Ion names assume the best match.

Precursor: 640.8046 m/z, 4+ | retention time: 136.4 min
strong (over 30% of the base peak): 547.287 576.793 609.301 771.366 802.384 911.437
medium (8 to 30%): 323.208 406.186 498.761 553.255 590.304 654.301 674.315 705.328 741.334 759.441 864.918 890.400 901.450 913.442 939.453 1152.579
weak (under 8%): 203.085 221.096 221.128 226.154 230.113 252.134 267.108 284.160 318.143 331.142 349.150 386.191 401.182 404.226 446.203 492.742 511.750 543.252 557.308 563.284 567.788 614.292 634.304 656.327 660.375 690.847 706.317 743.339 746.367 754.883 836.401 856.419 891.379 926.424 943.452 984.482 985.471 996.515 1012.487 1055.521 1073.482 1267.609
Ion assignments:
y3 +AC(cam)R 406.186
y4 +F 553.255
y5 +T 654.301
y6 +S 741.334
y9 +FNA 1073.482
b2 +AM 203.085
b3 +Q 331.142
y17-H2O(2+) 1012.487
b6-H2O 614.292
Interpretation: AMQTSLILYAEHEFNASTFAC(cam)R (prob. 0.90)
Calculated mass: 2559.1886 Da | Mass error: +0.3 ppm | Explained intensity: 9% | Cleavages seen: 7 of 21 | Protein's organism: Cupriavidus metallidurans | Precursor neutral mass: 2559.189 Da

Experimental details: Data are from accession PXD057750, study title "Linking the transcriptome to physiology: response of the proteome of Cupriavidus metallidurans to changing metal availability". The biological material was derived from Cupriavidus metallidurans CH34. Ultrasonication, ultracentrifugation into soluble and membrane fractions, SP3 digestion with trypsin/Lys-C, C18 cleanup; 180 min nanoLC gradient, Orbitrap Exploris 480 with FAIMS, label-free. Experimental condition: medium: Tris-buffered mineral salt medium with sodium gluconate. The protease used was trypsin. Data were collected with HCD fragmentation on Orbitrap Exploris 480.